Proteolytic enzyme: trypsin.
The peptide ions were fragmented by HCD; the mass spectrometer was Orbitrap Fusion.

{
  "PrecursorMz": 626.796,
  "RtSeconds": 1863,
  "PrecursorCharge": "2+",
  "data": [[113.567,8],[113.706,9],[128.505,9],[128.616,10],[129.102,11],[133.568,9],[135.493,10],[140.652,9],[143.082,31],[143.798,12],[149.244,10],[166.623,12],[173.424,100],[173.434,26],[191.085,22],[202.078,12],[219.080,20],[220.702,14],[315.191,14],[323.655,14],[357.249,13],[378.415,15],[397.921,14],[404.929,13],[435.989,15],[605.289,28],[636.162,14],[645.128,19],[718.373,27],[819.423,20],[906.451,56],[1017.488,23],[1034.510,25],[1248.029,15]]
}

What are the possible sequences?
SMQSTLDSEVR
Probability correct: 0.99
Competing matches: -

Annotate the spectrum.
605.289 y5 | 718.373 y6 | 819.423 y7 | 906.451 y8 | 1034.510 y9 | 219.080 b2 | 1017.488 y9-NH3 | 191.085 a2

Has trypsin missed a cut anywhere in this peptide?
Missed sites: 0.